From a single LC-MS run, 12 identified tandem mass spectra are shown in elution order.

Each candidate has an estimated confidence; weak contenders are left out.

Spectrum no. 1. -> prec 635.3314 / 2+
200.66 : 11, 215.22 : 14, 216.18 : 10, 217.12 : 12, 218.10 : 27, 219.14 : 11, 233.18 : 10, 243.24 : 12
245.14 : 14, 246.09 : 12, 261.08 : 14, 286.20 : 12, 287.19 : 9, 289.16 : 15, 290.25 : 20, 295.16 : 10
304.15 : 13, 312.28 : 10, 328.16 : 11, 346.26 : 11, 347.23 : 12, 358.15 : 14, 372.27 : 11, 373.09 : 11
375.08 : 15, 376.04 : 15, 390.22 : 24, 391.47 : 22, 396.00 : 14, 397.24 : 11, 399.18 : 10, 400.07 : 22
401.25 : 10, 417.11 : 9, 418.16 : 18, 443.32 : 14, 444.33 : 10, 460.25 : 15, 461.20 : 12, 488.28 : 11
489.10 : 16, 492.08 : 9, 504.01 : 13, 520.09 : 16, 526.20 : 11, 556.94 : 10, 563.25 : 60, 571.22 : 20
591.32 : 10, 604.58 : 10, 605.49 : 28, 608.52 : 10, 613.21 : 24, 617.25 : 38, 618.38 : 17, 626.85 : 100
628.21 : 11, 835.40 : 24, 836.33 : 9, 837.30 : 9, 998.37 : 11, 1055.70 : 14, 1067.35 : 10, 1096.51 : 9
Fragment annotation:
y2 +HR: 312.28
y4 +LT: 526.20
y5^2+ +E: 328.16
y8 +ETI: 998.37
y2-NH3: 295.16
a3: 373.09
Peptide call: RDETIELTHR - probable
Precursor mass error: +0.7 ppm
Cleavages seen: 4 of 9

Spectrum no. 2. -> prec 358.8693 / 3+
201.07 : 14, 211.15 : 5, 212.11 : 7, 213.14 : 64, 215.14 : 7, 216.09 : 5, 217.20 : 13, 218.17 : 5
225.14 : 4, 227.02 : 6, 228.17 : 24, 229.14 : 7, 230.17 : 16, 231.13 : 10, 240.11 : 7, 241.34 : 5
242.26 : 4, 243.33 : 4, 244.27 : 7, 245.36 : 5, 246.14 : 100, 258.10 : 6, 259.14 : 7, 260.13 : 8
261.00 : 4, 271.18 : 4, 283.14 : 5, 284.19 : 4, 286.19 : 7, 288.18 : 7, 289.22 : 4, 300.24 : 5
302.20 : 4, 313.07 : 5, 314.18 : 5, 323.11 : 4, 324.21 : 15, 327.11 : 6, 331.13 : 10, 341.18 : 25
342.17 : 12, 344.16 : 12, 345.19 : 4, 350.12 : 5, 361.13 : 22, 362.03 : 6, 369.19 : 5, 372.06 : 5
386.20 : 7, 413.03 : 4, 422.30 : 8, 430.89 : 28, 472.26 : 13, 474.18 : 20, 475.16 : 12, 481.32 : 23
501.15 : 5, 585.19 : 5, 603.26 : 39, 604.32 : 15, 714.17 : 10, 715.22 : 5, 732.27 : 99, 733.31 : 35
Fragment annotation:
y2 +WR: 361.13
y3 +L: 474.18
y4 +E: 603.26
y4^2+: 302.20
y5 +E: 732.27
y6^2+ +K: 430.89
y7^2+ +T: 481.32
b2 +IT: 215.14
y2-NH3: 344.16
b4 or y7-H2O^2+: 472.26
y2 M+1: 362.03
y4 M+1: 604.32
y5 M+1: 733.31
Peptide call: ITKEELWR - confident
Precursor mass error: -0.8 ppm
Cleavages seen: 6 of 7

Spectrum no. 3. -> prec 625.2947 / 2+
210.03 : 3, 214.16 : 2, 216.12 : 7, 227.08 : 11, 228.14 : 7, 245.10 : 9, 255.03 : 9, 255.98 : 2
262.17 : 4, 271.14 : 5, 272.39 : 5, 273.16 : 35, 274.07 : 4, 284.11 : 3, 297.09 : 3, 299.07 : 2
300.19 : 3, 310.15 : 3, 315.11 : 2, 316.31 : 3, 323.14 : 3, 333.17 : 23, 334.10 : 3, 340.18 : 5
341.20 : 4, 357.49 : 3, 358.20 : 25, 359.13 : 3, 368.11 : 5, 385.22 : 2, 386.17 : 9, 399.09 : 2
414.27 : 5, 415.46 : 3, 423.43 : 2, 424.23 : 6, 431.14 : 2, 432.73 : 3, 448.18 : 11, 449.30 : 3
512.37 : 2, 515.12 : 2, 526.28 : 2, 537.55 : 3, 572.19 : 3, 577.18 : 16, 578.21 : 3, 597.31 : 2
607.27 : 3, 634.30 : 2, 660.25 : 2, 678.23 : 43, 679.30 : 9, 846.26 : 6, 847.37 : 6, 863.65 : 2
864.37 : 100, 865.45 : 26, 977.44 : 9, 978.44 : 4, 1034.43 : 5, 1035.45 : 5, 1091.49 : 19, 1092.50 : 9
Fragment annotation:
y2 +SR: 262.17
y3 +A: 333.17
y4 +D: 448.18
y5 +E: 577.18
y6 +T: 678.23
y7 +W: 864.37
y7^2+: 432.73
y8 +I: 977.44
y9 +G: 1034.43
y10 +G: 1091.49
b3 +SAG: 216.12
b4 +G: 273.16
b5 +I: 386.17
b6 +W: 572.19
y3-H2O: 315.11
y4-NH3: 431.14
y6-H2O: 660.25
y7-H2O: 846.26
b4-H2O: 255.03
b5-H2O: 368.11
a5: 358.20
a4 or y2-NH3: 245.10
y4 M+1: 449.30
y5 M+1: 578.21
y6 M+1: 679.30
y7 M+1: 865.45
y8 M+1: 978.44
y10 M+1: 1092.50
Peptide call: SAGGIWTEDASR - confident
Precursor mass error: +1.1 ppm
Cleavages seen: 9 of 11

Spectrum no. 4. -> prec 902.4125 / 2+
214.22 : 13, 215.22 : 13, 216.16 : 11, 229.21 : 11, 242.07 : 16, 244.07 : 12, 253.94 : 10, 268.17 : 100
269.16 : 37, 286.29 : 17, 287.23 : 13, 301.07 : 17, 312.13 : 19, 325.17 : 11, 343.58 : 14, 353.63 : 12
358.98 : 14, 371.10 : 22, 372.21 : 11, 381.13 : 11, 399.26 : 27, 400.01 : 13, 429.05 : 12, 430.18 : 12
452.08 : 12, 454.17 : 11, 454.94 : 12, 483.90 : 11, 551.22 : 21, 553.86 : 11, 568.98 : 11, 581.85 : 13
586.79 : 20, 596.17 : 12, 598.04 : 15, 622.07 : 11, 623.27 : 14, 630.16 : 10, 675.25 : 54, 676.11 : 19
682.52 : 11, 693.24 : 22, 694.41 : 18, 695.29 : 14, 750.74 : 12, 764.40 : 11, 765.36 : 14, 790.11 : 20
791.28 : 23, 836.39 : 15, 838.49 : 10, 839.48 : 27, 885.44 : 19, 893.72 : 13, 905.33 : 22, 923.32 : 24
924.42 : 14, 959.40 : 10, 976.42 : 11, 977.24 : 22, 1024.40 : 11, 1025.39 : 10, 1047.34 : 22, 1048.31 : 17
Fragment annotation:
y2 +HR: 312.13
y5 +FES: 675.25
y6 +D: 790.11
y7 +D: 905.33
y8 +A: 976.42
y9 +A: 1047.34
y10^2+ +D: 581.85
b2 +LT: 215.22
b3 +A: 286.29
b3-H2O: 268.17
b4-H2O or y3-H2O: 381.13
b4 or y3: 399.26
y5 M+1: 676.11
y9 M+1: 1048.31
Peptide call: LTAIGEGDAADDFESHR - confident
Precursor mass error: +1.8 ppm
Cleavages seen: 9 of 16

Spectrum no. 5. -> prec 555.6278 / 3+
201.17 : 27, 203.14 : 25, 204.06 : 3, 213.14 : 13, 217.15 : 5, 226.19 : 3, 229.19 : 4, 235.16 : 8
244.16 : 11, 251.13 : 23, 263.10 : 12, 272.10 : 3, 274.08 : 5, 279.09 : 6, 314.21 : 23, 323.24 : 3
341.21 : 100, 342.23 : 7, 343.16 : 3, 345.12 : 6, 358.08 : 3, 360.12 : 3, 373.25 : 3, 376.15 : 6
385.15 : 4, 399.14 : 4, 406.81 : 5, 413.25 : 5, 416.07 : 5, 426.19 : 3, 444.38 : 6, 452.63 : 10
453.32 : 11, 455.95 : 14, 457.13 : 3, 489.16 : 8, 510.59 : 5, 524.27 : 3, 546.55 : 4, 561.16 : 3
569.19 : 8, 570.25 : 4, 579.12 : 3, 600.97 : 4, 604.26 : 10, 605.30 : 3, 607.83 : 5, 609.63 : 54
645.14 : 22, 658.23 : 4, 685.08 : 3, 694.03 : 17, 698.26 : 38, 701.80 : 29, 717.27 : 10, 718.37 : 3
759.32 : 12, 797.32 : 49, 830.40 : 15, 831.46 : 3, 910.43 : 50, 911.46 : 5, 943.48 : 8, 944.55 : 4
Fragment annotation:
y3 +GRK: 360.12
y4 +E: 489.16
y5 +D: 604.26
y6 +I: 717.27
y7 +L: 830.40
y8 +I: 943.48
y11^2+ +GDV: 607.83
y13^2+ +AT: 694.03
y14^2+ +M: 759.32
b2 +FM: 279.09
a2: 251.13
y5 M+1: 605.30
y6 M+1: 718.37
y7 M+1: 831.46
y8 M+1: 944.55
Peptide call: FMATGDVILIDEGRK - probable
Precursor mass error: +0.7 ppm
Cleavages seen: 9 of 14

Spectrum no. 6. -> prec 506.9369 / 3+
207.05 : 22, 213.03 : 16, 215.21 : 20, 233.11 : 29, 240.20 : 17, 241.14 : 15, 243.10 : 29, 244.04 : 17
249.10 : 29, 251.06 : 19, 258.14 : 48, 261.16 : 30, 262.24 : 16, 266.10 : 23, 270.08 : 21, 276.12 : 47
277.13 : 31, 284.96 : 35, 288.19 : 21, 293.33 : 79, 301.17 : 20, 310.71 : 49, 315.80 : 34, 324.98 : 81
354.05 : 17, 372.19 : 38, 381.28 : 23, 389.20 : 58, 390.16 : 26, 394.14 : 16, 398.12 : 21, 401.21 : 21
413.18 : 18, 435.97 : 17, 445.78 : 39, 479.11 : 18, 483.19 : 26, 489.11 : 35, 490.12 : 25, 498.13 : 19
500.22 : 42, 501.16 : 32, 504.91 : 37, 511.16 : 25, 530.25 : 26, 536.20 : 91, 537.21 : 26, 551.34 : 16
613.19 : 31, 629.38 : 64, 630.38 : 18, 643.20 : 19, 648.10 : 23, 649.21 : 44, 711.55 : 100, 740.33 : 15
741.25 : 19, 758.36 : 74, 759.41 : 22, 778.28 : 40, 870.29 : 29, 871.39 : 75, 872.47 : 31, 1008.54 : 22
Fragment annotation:
y2 +EK: 276.12
y3 +I: 389.20
y4 +F: 536.20
y5 +I: 649.21
y6 +E: 778.28
y10^2+: 643.20
b3 +SFH: 372.19
b4 +Q: 500.22
b5 +L: 613.19
b6 +Q: 741.25
b7 +E: 870.29
b7^2+: 435.97
b3-H2O: 354.05
a2: 207.05
b4-NH3 or b8-H2O^2+: 483.19
y4 M+1: 537.21
Peptide call: SFHQLQEIFIEK - confident
Precursor mass error: +0.7 ppm
Cleavages seen: 9 of 11

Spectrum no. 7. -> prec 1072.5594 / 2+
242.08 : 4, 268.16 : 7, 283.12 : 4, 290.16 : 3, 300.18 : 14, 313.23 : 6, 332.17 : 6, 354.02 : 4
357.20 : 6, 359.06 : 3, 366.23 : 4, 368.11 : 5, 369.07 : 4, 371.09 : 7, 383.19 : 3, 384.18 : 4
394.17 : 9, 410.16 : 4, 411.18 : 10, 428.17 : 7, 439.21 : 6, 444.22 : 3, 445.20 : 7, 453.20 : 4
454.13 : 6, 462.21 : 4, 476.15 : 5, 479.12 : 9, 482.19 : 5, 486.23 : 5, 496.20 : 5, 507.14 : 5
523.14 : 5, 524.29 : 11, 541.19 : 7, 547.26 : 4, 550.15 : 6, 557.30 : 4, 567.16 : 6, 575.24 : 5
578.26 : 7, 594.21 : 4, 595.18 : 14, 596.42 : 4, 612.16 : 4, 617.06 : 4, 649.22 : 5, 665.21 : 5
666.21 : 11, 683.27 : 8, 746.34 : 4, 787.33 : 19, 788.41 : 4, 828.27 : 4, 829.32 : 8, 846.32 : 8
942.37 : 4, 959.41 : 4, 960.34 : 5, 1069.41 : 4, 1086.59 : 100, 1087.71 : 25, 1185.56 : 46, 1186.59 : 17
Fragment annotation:
y7: 787.33
y10 +PSD: 1086.59
y11 +V: 1185.56
b3 +NGQ: 300.18
b4 +A: 371.09
b5 +G: 428.17
b6 +L: 541.19
b7 +A: 612.16
b8 +A: 683.27
b9 +Y: 846.32
b10 +I: 959.41
y5-NH3: 557.30
y10-NH3: 1069.41
b3-NH3: 283.12
b4-NH3: 354.02
b5-H2O: 410.16
b5-NH3: 411.18
b6-H2O: 523.14
b6-NH3: 524.29
b7-H2O: 594.21
b7-NH3: 595.18
b8-H2O: 665.21
b8-NH3: 666.21
b9-H2O: 828.27
b9-NH3: 829.32
b10-NH3: 942.37
y7 M+1: 788.41
y10 M+1: 1087.71
y11 M+1: 1186.59
Peptide call: NGQAGLAAYIVPSDVNTNALR - confident
Precursor mass error: +1.0 ppm
Cleavages seen: 10 of 20

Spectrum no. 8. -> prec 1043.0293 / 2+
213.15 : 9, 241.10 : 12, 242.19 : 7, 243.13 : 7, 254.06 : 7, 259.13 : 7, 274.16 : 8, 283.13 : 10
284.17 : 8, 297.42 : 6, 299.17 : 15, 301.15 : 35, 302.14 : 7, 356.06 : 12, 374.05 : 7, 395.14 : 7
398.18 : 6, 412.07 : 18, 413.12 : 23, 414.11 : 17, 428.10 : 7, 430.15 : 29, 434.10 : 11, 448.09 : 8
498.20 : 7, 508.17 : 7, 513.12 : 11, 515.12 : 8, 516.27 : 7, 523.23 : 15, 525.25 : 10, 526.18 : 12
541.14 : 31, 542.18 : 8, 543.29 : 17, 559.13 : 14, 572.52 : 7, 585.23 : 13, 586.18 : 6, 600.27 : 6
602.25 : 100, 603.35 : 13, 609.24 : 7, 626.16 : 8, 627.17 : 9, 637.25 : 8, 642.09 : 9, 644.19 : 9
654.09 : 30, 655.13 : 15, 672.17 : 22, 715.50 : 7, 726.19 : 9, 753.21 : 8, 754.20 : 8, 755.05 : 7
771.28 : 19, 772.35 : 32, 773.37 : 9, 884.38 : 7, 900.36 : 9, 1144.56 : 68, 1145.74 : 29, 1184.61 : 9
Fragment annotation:
y2 +VR: 274.16
y3 +C[+57.0215]: 434.10
y5 +PA: 602.25
y6 +L: 715.50
y7 +G: 772.35
y8 +Q: 900.36
y10 +PF: 1144.56
b2 +EE: 259.13
b3 +D: 374.05
b5 +GQ: 559.13
b6 +L: 672.17
b7 +V: 771.28
b8 +L: 884.38
y5-NH3: 585.23
y11-NH3: 1184.61
b2-H2O: 241.10
b3-H2O: 356.06
b4-H2O: 413.12
b5-H2O: 541.14
b6-H2O: 654.09
b7-H2O: 753.21
a6: 644.19
y5-NH3 M+1: 586.18
y5 M+1: 603.35
y7 M+1: 773.37
y10 M+1: 1145.74
Peptide call: EEDGQLVLGPFQGLPAC[+57.0215]VR - confident
Precursor mass error: +3.8 ppm
Cleavages seen: 13 of 18

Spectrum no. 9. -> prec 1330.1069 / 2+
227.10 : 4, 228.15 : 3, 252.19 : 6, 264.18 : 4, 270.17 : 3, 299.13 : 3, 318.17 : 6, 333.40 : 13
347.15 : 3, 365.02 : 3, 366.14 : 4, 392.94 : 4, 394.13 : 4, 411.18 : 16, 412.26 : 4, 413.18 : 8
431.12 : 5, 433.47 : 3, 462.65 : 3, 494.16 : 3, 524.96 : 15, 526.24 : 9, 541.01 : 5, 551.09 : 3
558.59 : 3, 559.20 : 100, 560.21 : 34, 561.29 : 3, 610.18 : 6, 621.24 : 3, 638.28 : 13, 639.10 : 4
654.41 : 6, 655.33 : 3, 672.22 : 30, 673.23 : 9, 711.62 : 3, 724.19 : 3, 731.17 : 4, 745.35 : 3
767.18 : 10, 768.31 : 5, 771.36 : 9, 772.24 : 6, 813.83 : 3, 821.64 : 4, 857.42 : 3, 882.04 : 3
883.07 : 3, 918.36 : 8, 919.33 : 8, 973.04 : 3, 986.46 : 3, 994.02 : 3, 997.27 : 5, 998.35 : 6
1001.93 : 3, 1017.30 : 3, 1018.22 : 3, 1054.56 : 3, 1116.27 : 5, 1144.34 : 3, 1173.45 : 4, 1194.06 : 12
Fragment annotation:
y5: 559.20
y6 +L: 672.22
y7 +V: 771.36
y8 +F: 918.36
b3 +SWH: 411.18
b4 +N: 524.96
b5 +L: 638.28
b6 +E: 767.18
b8 +DD: 997.27
b9 +F: 1144.34
b3-H2O: 392.94
b5-NH3: 621.24
a5: 610.18
b3 M+1: 412.26
y5 M+1: 560.21
b5 M+1: 639.10
y6 M+1: 673.23
b6 M+1: 768.31
Peptide call: SWHNLEDDFDYGYVFVLPEGEK - confident
Precursor mass error: +2.9 ppm
Cleavages seen: 10 of 21

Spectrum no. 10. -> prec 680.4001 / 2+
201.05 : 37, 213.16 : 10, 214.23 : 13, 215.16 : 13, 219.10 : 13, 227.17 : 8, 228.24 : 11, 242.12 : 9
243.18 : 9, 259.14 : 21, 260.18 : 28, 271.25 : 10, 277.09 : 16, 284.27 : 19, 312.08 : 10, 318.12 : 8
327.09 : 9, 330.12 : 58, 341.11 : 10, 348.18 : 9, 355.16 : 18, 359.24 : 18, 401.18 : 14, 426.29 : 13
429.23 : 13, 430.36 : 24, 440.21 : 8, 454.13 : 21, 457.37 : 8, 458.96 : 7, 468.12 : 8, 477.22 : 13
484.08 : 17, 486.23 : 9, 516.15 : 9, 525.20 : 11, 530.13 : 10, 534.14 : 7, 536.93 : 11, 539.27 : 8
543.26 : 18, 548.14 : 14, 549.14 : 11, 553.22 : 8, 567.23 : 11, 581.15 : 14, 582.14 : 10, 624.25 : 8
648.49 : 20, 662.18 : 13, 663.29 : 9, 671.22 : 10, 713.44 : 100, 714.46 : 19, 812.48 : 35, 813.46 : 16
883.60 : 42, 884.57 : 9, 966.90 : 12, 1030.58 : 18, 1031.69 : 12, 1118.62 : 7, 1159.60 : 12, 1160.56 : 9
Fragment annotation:
y2 +LK: 260.18
y3 +V: 359.24
y4 +A: 430.36
y5 +L: 543.26
y7 +GL: 713.44
y8 +V: 812.48
y9 +A: 883.60
y10 +M[+15.9949]: 1030.58
y11 +E: 1159.60
b2 +SL: 201.05
b3 +E: 330.12
b4 +M[+15.9949]: 477.22
b5 +A: 548.14
y2-H2O: 242.12
y3-H2O: 341.11
b3-H2O: 312.08
b5-H2O: 530.13
p-H2O^2+: 671.22
y7 M+1: 714.46
y8 M+1: 813.46
y9 M+1: 884.57
y10 M+1: 1031.69
y11 M+1: 1160.56
Peptide call: SLEM[+15.9949]AVGLLAVLK - confident
Precursor mass error: +1.0 ppm
Cleavages seen: 9 of 12

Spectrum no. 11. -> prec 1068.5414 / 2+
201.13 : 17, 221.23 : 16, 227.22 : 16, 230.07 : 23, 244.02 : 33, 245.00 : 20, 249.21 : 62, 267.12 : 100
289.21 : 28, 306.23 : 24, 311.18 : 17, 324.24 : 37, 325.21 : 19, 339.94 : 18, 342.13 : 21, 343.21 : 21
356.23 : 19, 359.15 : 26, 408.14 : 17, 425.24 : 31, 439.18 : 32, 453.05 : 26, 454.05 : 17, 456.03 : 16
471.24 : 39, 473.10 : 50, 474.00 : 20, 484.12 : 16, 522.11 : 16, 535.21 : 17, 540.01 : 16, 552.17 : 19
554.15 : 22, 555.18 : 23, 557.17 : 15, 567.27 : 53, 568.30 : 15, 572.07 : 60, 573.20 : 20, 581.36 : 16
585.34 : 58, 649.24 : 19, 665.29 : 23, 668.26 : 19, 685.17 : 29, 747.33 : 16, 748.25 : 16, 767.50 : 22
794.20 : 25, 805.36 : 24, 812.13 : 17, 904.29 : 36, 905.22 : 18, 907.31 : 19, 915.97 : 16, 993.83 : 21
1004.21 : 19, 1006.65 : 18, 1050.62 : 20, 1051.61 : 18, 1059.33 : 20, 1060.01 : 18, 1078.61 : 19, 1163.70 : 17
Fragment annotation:
y3 +YTR: 439.18
y4 +L: 552.17
y8: 1006.65
y17^2+: 1004.21
b2 +EH: 267.12
b3 +G: 324.24
b4 +F: 471.24
b5 +N: 585.34
y4-NH3: 535.21
b2-H2O: 249.21
b3-H2O: 306.23
b4-H2O: 453.05
b5-H2O: 567.27
a5: 557.17
b6-NH3 or y5: 665.29
y7 or y15^2+: 907.31
Peptide call: EHGFNPTEFAVLELLYTR - confident
Precursor mass error: -0.2 ppm
Cleavages seen: 8 of 17

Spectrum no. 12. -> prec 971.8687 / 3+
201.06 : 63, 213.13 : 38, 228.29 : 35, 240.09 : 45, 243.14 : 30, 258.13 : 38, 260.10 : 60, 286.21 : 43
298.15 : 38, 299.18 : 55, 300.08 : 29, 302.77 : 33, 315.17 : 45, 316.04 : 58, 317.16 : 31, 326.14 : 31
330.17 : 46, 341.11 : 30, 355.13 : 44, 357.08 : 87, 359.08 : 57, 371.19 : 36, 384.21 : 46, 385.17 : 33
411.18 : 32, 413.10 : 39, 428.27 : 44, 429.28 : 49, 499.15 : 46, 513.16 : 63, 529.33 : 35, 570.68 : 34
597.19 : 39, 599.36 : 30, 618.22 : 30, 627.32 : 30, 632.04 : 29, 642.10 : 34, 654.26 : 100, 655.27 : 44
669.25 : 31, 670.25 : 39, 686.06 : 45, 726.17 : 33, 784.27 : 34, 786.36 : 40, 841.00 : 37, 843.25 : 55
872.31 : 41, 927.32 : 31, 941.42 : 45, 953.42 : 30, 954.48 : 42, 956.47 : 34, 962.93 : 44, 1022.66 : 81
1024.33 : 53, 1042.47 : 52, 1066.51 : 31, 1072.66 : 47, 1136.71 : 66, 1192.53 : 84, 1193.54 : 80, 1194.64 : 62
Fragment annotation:
y2 +LK: 260.10
y3 +P: 357.08
y4 +A: 428.27
y6 +PE: 654.26
y9 +TGD: 927.32
y10 +P: 1024.33
y12 +PA: 1192.53
y20^2+: 1066.51
b4: 299.18
b7 +IEE: 670.25
y2-NH3: 243.14
y6 M+1: 655.27
y12 M+1: 1193.54
Peptide call: AGIGIEEILEQIVEKVPAPTGDPEAPLK - probable
Precursor mass error: +3.3 ppm
Cleavages seen: 10 of 27

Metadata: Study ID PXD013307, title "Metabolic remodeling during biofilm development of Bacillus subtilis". Species of origin: Bacillus subtilis subsp. subtilis NCIB 3610 = ATCC 6051 = DSM 10. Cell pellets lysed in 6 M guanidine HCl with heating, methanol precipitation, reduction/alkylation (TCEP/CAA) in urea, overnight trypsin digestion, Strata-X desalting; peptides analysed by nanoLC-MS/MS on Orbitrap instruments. Conditions of this sample: strain: NCIB 3610; material: pellicle biofilm cells; time: 32 h. Cleaved with trypsin. The data were collected using HCD fragmentation. Fragment masses are of low resolution, good to about 0.5 m/z.